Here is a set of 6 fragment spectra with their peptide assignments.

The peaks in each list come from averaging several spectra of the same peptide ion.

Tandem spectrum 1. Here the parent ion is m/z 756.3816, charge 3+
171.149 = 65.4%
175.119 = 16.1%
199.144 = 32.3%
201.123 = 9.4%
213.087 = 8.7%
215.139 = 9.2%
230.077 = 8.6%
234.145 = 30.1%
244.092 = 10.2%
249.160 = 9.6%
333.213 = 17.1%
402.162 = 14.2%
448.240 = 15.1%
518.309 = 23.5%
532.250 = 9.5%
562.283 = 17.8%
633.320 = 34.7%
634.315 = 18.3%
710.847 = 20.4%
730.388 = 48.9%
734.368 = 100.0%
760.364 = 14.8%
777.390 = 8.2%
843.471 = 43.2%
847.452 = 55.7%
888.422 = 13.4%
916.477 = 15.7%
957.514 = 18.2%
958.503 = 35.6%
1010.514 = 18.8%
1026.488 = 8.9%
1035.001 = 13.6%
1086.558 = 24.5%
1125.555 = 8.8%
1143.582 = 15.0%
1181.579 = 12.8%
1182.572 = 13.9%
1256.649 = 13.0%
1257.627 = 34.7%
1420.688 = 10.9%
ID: VVYRPDIN[Deamidated]QGNYLTANDVSK (highly likely); alternatively VVYRPDINQ[Deamidated]GNYLTANDVSK (less likely)
Modifications: deamidation on N8
Explained intensity: 86%
Species: Escherichia coli
Residues whose order the peaks leave open: Y3-R4, P5-D6, S19-K20
Fragment annotation (top candidate): a2 (171.149), b2 (199.144), int PD (213.087), int LT (215.139), int ND (230.077), y2 (234.145), int N[Deamidated]Q (244.092), y3 (333.213), int TAND (402.162), y4 (448.240), b4 (518.309), int YRPD (532.250), y5 (562.283), y6 (633.320), y6 isotope (634.315), b12++ (710.847), b6 (730.388), y7 (734.368), b7 (843.471), y8 (847.452), b8 (958.503), y9 (1010.514), y18-NH3++ (1026.488), y18++ (1035.001), b9 (1086.558), b10 (1143.582), y11 (1181.579), y11 isotope (1182.572), b11 (1257.627), b12 (1420.688)

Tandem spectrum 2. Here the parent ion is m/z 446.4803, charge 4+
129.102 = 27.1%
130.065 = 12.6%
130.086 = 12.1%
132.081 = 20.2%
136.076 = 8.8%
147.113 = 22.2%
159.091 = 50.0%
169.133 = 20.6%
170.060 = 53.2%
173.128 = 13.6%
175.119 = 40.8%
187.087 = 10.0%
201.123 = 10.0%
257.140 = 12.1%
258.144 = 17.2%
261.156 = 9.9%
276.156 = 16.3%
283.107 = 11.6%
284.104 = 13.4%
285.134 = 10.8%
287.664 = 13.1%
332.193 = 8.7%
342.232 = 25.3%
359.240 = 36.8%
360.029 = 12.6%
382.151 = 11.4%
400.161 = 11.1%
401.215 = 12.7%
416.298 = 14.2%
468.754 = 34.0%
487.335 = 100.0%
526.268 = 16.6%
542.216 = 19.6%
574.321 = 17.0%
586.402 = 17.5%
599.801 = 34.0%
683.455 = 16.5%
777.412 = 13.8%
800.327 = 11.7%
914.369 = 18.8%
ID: WNNNRNGEDPVAIRK (highly likely)
Modifications: none
Explained intensity: 38%
Species: Escherichia coli
Residues whose order the peaks leave open: W1-D9, I13-R14
Fragment annotation: y1-H2O (129.102), y1-NH3 (130.086), y1 (147.113), W immonium (159.091), b2-NH3 (284.104), y6++ (342.232), y3 (416.298), y4 (487.335), b9-NH3++ (542.216), y5 (586.402), y6 (683.455)

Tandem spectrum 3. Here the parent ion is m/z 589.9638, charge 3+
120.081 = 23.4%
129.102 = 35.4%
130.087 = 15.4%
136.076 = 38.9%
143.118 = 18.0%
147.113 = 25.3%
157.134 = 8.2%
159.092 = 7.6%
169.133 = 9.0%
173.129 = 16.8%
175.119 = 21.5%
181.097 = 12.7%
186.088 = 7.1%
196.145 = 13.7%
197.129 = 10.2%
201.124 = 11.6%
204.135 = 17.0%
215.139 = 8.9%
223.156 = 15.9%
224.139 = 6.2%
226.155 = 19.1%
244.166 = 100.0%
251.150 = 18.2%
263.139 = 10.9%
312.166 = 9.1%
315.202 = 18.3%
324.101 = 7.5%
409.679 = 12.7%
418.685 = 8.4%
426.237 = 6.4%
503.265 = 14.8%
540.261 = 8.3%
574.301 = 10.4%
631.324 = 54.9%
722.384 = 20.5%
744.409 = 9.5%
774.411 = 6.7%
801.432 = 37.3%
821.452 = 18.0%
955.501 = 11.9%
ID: YC[Carbamidomethyl]SLAATSLGLGAGMAPK (almost certain)
Modifications: carbamidomethylation on C2
Explained intensity: 58%
Species: Escherichia coli
Residues whose order the peaks leave open: Y1-C2, S3-L9, G14-M15
Fragment annotation: y1-H2O (129.102), y1-NH3 (130.087), Y immonium (136.076), y1 (147.113), int SL-CO (173.129), int GAG (186.088), int SL (201.124), y2-H2O (226.155), y2 (244.166), y3 (315.202), b2 (324.101), y5 (503.265), y6 (574.301), y7 (631.324), y8 (744.409), y9 (801.432)

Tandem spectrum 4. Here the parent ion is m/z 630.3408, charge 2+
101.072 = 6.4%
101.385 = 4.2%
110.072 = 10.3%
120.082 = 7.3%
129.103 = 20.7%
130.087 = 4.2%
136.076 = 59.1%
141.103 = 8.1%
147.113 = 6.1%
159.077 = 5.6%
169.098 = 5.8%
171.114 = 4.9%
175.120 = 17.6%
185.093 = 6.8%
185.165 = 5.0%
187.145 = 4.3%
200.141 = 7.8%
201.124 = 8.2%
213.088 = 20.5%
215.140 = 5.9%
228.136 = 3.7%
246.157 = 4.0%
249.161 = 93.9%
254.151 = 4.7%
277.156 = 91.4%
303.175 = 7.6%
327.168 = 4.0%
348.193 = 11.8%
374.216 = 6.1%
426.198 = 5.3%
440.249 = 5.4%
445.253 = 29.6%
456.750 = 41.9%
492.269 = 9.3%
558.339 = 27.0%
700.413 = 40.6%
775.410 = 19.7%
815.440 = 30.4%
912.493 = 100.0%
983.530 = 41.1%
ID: YLAPDAAIAQAR (almost certain)
Modifications: none
Explained intensity: 78%
Residues whose order the peaks leave open: Y1-L2, P4-D5
Fragment annotation: Q immonium (101.072), Y immonium (136.076), int AP-CO (141.103), int AP (169.098), y1 (175.120), int PD-CO (185.093), int PD (213.088), y2 (246.157), a2 (249.161), b2 (277.156), b3 (348.193), y3 (374.216), y9++ (456.750), y10++ (492.269), y5 (558.339), y7 (700.413), b8 (815.440), y9 (912.493), y10 (983.530)

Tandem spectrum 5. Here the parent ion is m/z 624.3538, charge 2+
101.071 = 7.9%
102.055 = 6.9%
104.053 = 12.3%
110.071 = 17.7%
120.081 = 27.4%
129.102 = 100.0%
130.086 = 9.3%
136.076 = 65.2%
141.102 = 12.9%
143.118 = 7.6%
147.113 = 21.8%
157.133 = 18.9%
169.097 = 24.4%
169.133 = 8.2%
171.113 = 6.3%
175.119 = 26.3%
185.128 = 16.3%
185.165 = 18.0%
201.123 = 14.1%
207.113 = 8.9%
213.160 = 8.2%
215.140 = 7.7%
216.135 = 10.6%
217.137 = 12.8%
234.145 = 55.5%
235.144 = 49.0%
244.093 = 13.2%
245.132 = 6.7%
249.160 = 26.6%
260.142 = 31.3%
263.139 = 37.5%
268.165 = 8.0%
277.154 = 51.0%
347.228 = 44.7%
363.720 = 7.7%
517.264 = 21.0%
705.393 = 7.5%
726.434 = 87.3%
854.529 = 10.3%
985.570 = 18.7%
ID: YVMKPMLPIR (highly likely)
Modifications: none
Explained intensity: 34%
Species: Escherichia coli
Residues whose order the peaks leave open: Y1-V2, P5-I9
Fragment annotation: M immonium (104.053), Y immonium (136.076), y1 (175.119), a2 (235.144), b2-H2O (245.132), b2 (263.139), y6++ (363.720), y6 (726.434), y7 (854.529), y8 (985.570)

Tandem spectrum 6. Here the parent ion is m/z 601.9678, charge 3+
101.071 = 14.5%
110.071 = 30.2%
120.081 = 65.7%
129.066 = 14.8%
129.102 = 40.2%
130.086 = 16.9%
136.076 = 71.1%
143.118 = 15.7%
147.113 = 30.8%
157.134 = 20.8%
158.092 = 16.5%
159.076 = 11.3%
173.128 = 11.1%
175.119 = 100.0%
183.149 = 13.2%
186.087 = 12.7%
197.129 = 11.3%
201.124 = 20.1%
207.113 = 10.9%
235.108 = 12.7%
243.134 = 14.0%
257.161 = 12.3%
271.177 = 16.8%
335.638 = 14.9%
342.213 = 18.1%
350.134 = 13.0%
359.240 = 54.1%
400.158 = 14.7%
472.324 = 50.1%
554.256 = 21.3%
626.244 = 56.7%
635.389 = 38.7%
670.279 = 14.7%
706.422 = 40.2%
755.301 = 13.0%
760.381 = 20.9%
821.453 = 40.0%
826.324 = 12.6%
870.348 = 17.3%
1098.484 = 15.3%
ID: AGGVFTDEAIDAYIALR with a sodium ion in place of a proton (+21.982 Da); the site is not settled (almost certain)
Species: Escherichia coli
Fragment annotation: a2 (101.071), F immonium (120.081), b2 (129.066), Y immonium (136.076), a3 (158.092), y1 (175.119), b3 (186.087), int AY-CO (207.113), int AY (235.108), y2-NH3 (271.177), y3-NH3 (342.213), int DAY (350.134), y3 (359.240), y4 (472.324), y5 (635.389), b7 (670.279), y6 (706.422), y13++ (760.381), y7 (821.453), b9 (870.348), b11 (1098.484)

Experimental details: Taxonomy: Escherichia coli. Acquired with HCD fragmentation.